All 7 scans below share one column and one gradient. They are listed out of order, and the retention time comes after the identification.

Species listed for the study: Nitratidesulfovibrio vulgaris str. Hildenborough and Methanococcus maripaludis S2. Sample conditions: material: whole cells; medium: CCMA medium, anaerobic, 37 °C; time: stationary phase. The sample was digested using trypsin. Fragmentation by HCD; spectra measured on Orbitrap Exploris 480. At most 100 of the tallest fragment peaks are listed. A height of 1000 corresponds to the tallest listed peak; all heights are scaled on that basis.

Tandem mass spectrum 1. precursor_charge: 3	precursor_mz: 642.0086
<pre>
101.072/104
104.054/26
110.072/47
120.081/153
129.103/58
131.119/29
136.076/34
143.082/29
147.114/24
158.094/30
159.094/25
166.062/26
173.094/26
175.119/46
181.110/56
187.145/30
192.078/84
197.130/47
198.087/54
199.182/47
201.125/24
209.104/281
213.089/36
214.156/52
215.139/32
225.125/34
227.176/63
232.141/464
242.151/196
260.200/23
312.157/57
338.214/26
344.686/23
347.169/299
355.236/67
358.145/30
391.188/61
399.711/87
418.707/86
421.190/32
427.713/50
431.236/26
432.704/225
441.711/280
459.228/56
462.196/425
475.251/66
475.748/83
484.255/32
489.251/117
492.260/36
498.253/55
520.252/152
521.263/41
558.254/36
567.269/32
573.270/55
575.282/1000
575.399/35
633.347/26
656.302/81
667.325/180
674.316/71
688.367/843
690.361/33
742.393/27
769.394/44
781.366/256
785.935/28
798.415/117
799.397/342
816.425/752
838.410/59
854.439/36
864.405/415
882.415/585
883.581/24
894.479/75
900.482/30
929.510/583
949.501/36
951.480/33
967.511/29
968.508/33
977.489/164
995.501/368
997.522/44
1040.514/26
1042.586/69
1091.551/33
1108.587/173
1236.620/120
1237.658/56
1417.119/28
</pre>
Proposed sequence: AHPDVFNTLLQILDDGR
Match confidence: 99%
Annotation:
575.282,y5
688.367,y6
816.425,y7
882.415,b8
929.510,y8
232.141,y2
462.196,y4
864.405,b8-H2O
995.501,b9
799.397,y7-NH3
347.169,y3
209.104,b2
441.711,b8 2+
781.366,b7
432.704,b8-H2O 2+
242.151,LQ internal
667.325,b6
1108.587,b10
977.489,b9-H2O
120.081,immonium F
520.252,b5
489.251,b9-H2O 2+
798.415,y7-H2O
101.072,immonium Q
399.711,y7-H2O 2+
674.316,PDVFNT internal
1042.586,y9
355.236,LLQ internal
227.176,LL internal
391.188,b7 2+
312.157,PDV internal
459.228,PDVF internal
181.110,a2
498.253,b9 2+
573.270,PDVFN internal
214.156,LQ-CO internal
110.072,immonium H
199.182,LL-CO internal
197.130,TL-H2O internal
175.119,y1
558.254,y5-NH3
213.089,PD internal
492.260,a5
1091.551,b10-NH3
968.508,a9 13C
215.139,TL internal
421.190,b4
158.094,y1-NH3
187.145,TL-CO internal
967.511,a9
344.686,y6 2+
RT: 52.7 min

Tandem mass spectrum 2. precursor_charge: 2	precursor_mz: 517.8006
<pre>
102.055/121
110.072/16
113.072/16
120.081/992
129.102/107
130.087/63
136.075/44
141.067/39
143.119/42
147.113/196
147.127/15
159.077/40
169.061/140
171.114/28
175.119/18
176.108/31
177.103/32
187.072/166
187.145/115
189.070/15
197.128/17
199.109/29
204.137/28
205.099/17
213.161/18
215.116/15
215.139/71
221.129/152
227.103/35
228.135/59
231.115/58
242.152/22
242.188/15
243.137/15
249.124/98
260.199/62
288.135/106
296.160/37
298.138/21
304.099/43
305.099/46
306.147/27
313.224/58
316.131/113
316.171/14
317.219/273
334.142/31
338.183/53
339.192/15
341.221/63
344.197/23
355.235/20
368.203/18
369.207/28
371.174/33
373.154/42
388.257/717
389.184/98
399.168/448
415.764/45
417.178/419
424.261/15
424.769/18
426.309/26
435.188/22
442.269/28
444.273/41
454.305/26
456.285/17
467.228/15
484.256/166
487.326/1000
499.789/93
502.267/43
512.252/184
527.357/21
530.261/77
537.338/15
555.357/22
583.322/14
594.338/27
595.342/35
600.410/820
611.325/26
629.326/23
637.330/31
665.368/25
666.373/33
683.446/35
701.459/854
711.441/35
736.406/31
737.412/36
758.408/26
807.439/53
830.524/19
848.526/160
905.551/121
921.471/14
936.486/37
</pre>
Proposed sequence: EGFTLVAGLK
Match confidence: 99%
Annotation:
487.326,y5
120.081,immonium F
701.459,y7
600.410,y6
388.257,y4
417.178,b4-H2O
317.219,y3
147.113,y1
187.072,b2
848.526,y8
221.129,FT-CO internal
169.061,b2-H2O
102.055,a1
905.551,y9
187.145,TL-CO internal
316.131,b3-H2O
129.102,y1-H2O
249.124,FT internal
530.261,b5-H2O
215.139,TL internal
341.221,LVAG internal
130.087,y1-NH3
260.199,y2
228.135,VAG internal
231.115,FT-H2O internal
415.764,y8-H2O 2+
143.119,VA-CO internal
444.273,y9-H2O 2+
159.077,a2
683.446,y7-H2O
177.103,GF-CO internal
334.142,b3
171.114,VA internal
306.147,a3
629.326,b6-H2O
435.188,b4
242.152,AGL internal
830.524,y8-H2O
213.161,LV internal
424.769,y8 2+
205.099,GF internal
197.128,TL-H2O internal
242.188,y2-H2O
RT: 31.6 min

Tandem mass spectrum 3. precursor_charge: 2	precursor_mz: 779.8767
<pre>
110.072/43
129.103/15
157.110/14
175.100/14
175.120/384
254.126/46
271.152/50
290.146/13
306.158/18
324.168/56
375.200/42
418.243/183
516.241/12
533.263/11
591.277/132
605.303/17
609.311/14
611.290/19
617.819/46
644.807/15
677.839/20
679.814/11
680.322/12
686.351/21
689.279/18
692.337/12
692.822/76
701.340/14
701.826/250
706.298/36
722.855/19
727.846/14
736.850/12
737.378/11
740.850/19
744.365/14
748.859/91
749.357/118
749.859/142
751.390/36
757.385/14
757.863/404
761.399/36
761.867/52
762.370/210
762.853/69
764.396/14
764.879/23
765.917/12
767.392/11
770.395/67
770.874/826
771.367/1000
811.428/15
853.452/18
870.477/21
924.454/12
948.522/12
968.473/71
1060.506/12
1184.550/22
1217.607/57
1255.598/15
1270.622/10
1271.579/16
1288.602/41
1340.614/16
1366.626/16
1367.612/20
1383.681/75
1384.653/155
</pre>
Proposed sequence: NRPTPMRDSEAER
Match confidence: 99%
Annotation:
771.367,parent-NH3 2+
770.874,parent-H2O 2+
175.120,y1
1384.653,b12
591.277,y5
692.822,b12 2+
968.473,b8
271.152,b2
254.126,b2-NH3
375.200,y3
1288.602,y11
706.298,y6
1184.550,b10
1367.612,b12-NH3
722.855,y12 2+
853.452,b7
689.279,y6-NH3
1271.579,y11-NH3
1366.626,b12-H2O
644.807,y11 2+
1255.598,b11
157.110,y1-H2O
680.322,b6-NH3
RT: 7.4 min

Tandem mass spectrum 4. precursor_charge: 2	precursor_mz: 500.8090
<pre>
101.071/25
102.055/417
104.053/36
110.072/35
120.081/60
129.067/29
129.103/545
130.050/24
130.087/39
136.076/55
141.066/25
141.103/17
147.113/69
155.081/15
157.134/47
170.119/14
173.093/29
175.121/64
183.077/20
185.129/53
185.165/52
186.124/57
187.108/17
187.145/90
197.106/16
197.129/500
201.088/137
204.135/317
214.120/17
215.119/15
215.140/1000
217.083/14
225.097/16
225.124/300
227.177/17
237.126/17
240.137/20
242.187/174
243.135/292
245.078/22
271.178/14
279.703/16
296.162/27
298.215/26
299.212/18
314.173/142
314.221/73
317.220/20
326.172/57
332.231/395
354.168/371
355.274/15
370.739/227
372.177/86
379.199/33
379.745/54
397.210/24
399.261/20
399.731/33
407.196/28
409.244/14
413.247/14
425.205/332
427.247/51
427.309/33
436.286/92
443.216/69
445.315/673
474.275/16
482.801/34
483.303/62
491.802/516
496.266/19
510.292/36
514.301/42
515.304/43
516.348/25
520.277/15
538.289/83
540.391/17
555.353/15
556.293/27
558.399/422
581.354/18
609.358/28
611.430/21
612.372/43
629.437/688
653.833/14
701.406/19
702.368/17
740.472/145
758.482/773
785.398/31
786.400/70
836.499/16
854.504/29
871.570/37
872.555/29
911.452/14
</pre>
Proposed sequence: ELEAILKGK
Match confidence: 99%
Annotation:
215.140,a2
758.482,y7
629.437,y6
445.315,y4
129.103,y1-H2O
491.802,parent-H2O 2+
558.399,y5
102.055,a1
332.231,y3
354.168,b3-H2O
425.205,b4-H2O
204.135,y2
225.124,b2-H2O
243.135,b2
370.739,y7-H2O 2+
242.187,LK internal
740.472,y7-H2O
314.173,LEA internal
201.088,EA internal
436.286,y8 2+
372.177,b3
538.289,b5-H2O
314.221,y3-H2O
443.216,b4
147.113,y1
186.124,y2-H2O
379.745,y7 2+
185.129,AI internal
157.134,AI-CO internal
130.087,y1-NH3
871.570,y8
173.093,EA-CO internal
854.504,b8
296.162,LEA-H2O internal
298.215,AIL internal
183.077,EA-H2O internal
227.177,IL internal
187.108,y2-NH3
279.703,y5 2+
836.499,b8-H2O
355.274,ILK internal
RT: 19.0 min

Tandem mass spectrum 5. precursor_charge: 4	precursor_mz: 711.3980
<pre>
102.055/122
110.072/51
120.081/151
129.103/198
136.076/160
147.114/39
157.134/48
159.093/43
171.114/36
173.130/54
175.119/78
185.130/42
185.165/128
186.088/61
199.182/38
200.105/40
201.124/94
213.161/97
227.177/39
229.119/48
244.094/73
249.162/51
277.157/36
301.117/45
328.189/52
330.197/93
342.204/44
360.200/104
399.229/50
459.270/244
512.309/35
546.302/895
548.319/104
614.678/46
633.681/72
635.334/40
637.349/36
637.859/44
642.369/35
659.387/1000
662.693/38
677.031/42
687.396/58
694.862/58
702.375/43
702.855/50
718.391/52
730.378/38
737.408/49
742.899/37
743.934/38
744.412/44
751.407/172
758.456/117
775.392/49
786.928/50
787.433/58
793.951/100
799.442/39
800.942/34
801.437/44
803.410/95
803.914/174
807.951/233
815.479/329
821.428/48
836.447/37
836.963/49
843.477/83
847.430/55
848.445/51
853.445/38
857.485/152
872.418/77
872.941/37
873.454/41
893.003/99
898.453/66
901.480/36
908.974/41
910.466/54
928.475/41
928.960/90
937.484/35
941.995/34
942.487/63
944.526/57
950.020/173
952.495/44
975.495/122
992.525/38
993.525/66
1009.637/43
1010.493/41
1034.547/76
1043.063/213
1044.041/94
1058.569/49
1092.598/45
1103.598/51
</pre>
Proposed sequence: VLDAYREQKGLDLIVANEGVLSVNAR
Match confidence: 99%
Annotation:
659.387,y6
546.302,y5
815.479,y8
459.270,y4
807.951,b14 2+
1043.063,b19 2+
950.020,b17 2+
751.407,b13 2+
136.076,immonium Y
857.485,b15 2+
185.165,a2
975.495,b8
102.055,immonium E
758.456,y7
360.200,y3
893.003,b16 2+
213.161,b2
201.124,LS internal
330.197,y6 2+
175.119,y1
1034.547,b19-NH3 2+
244.094,NE internal
633.681,b17 3+
186.088,AN internal
694.862,b12 2+
944.526,y9
847.430,b7
173.130,LS-CO internal
718.391,b6
328.189,b3
1103.598,b9
399.229,b4
1058.569,y10
229.119,LD internal
1092.598,b20 2+
301.117,NEG internal
342.204,LDL internal
227.177,LI internal
799.442,b14-NH3 2+
199.182,LI-CO internal
742.899,b13-NH3 2+
171.114,GL internal
637.349,b11 2+
642.369,y6-NH3
RT: 33.7 min

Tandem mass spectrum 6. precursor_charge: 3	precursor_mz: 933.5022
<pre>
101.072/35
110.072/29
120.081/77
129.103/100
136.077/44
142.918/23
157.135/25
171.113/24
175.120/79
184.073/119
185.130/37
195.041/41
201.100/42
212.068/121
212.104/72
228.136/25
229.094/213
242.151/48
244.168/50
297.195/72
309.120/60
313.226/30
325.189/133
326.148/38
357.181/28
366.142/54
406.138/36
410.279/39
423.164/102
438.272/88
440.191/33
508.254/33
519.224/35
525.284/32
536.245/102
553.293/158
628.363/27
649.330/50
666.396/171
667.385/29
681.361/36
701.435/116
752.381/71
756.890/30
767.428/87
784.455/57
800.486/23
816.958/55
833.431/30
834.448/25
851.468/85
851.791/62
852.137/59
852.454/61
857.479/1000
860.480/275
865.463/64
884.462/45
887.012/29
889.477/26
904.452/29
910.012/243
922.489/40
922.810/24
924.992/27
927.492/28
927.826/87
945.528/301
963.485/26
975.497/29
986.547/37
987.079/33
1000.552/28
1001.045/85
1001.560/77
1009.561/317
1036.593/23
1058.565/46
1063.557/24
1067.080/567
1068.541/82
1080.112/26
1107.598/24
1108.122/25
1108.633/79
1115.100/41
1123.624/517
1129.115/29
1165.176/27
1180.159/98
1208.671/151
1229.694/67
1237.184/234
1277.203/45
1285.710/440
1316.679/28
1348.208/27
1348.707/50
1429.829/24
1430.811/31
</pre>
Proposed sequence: NNPGGLLDQAVSVSDVFLRDGGIVSIR
Match confidence: 99%
Annotation:
857.479,y25 3+
1067.080,y20 2+
1123.624,y21 2+
1285.710,y25 2+
1009.561,y19 2+
945.528,y18 2+
860.480,y16 2+
910.012,y17 2+
1237.184,y24 2+
229.094,b2
666.396,y12 2+
1208.671,y23 2+
325.189,PGGL internal
212.068,b2-NH3
701.435,y7
423.164,b5-NH3
536.245,b6-NH3
1180.159,y22 2+
438.272,PGGLL internal
767.428,y14 2+
927.826,parent-NH3 3+
851.468,y16-H2O 2+
1001.045,y19-NH3 2+
175.120,y1
120.081,immonium F
212.104,NP internal
309.120,b3-NH3
816.958,y15 2+
366.142,b4-NH3
649.330,b7-NH3
1058.565,y20-NH3 2+
1277.203,y25-NH3 2+
201.100,a2
1115.100,y21-NH3 2+
326.148,b3
101.072,immonium Q
440.191,b5
927.492,parent-H2O 3+
1000.552,y19-H2O 2+
357.181,LDQ internal
228.136,GGL internal
171.113,GL internal
RT: 51.0 min

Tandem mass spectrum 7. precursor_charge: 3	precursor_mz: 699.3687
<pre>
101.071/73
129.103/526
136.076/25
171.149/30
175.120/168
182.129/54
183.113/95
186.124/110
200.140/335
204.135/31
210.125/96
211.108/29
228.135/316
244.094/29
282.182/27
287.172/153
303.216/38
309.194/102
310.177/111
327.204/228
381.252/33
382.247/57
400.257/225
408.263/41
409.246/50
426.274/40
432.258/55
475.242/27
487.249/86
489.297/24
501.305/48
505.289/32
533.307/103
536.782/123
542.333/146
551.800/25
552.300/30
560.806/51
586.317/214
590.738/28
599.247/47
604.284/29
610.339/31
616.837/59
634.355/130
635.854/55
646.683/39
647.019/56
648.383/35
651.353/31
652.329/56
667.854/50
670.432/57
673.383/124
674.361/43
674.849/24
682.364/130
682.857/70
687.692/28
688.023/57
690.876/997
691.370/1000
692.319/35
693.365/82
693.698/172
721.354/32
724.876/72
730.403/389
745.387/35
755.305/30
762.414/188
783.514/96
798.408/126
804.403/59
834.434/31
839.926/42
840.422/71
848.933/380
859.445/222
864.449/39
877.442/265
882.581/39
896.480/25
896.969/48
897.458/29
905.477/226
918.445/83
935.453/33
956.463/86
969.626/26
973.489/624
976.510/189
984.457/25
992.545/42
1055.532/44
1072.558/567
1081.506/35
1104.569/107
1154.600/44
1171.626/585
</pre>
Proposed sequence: TGKITFTDKQVDQTTGTVR
Match confidence: 90%
Annotation:
848.933,y15 2+
877.442,y8
905.477,y16 2+
400.257,b4
976.510,y9
762.414,y7
693.698,parent-NH3 3+
175.120,y1
287.172,b3
634.355,y6
798.408,y14 2+
1104.569,y10
533.307,y5
693.365,parent-H2O 3+
101.071,immonium Q
724.876,y13 2+
840.422,y15-NH3 2+
616.837,y11 2+
382.247,b4-H2O
647.019,y17 3+ 13C
432.258,y4
560.806,b10 2+
667.854,b12 2+
501.305,b5
896.969,y16-NH3 2+
839.926,y15-H2O 2+
992.545,b9
646.683,y17 3+
864.449,b8
745.387,y7-NH3
610.339,b11 2+
552.300,b10-H2O 2+ 13C
551.800,b10-H2O 2+
Probable co-eluting peptide: QVVVNEGPSWKR, 2+, precursor 699.88. Ions: b2 228.135, y2 303.216, b3 327.204, b4 426.274, y3 489.297, y5 673.383, y6 730.403, y7 859.445, y8 973.489, y9 1072.558, y10 1171.626
RT: 16.0 min